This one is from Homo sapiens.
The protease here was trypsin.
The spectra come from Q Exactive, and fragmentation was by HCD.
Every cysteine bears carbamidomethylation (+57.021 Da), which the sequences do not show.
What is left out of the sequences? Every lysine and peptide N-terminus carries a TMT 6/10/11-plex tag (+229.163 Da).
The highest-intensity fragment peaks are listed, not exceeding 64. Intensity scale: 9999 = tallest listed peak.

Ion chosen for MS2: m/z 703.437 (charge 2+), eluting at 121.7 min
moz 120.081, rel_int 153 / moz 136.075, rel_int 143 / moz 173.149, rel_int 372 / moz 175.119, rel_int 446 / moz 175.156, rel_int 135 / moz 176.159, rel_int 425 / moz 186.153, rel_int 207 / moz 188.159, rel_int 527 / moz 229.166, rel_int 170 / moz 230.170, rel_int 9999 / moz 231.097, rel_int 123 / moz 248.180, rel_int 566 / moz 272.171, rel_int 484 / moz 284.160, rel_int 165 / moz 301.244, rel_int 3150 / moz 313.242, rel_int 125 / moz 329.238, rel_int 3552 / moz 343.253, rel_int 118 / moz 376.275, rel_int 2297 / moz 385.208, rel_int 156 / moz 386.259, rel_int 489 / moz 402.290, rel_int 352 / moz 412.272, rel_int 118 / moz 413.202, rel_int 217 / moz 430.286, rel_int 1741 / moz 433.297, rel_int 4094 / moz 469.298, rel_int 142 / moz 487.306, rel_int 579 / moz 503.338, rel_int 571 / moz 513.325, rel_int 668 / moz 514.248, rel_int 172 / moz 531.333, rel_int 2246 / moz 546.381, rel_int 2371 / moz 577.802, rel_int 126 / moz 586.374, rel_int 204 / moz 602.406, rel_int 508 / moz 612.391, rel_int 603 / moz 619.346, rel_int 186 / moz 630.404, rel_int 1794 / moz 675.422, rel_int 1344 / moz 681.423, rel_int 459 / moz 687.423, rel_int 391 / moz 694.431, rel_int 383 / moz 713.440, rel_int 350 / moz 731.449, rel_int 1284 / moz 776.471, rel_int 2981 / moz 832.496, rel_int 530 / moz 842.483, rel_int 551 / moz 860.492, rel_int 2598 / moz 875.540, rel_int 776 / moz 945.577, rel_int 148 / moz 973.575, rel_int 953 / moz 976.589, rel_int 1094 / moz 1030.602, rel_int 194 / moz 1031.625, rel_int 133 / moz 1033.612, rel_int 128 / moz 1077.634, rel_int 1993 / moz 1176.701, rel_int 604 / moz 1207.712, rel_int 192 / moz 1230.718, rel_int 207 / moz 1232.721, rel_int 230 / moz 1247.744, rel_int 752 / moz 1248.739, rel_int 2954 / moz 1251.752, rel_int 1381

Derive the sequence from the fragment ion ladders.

Given a precursor m/z of 703.437 and a charge of 2+, the neutral mass equals 1404.859 Da.

y series, read from the C-terminus, beginning at water plus a proton (19.018):
y1 376.275: +357.257 = K(+229.16)
y2 433.297: +57.022 = G
y3 546.381: +113.084 = L/I
y4 675.422: +129.041 = E
y5 776.471: +101.049 = T
y6 875.540: +99.069 = V
y7 976.589: +101.049 = T
y8 1077.634: +101.045 = T
Step from the last y ion to MH+: 328.23 = V with the terminal +229.16

b series from the N-terminal end, starting value H+ (1.007):
b1 329.238: +328.231 = V with the terminal +229.16
b2 430.286: +101.048 = T
b3 531.333: +101.047 = T
b4 630.404: +99.071 = V
b5 731.449: +101.045 = T
b6 860.492: +129.043 = E
b7 973.575: +113.083 = L/I
b8 1030.602: +57.027 = G
Going from the last b ion to the whole peptide (MH+ minus water): 357.25 = K(+229.16)

Matched to VTTVTEIGK, 1404.859 Da calc. The masses do not tell L from I, so that choice is not read from the ladders.

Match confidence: near certain
Peaks accounted for: 376.275 [y1+]; 433.297 [y2+]; 546.381 [y3+]; 675.422 [y4+]; 776.471 [y5+]; 875.540 [y6+]; 976.589 [y7+]; 1077.634 [y8+]; 329.238 [b1+]; 430.286 [b2+]; 531.333 [b3+]; 630.404 [b4+]; 731.449 [b5+]; 860.492 [b6+]; 973.575 [b7+]; 1030.602 [b8+]; 412.272 [b2-H2O+]; 513.325 [b3-H2O+]; 612.391 [b4-H2O+]; 713.440 [b5-H2O+]; 842.483 [b6-H2O+]; 301.244 [a1+]; 402.290 [a2+]; 503.338 [a3+]; 602.406 [a4+]; 832.496 [a6+]; 945.577 [a7+]; 694.431 [p-H2O++]; 231.097 [internal TE]; 230.170 [tag ion]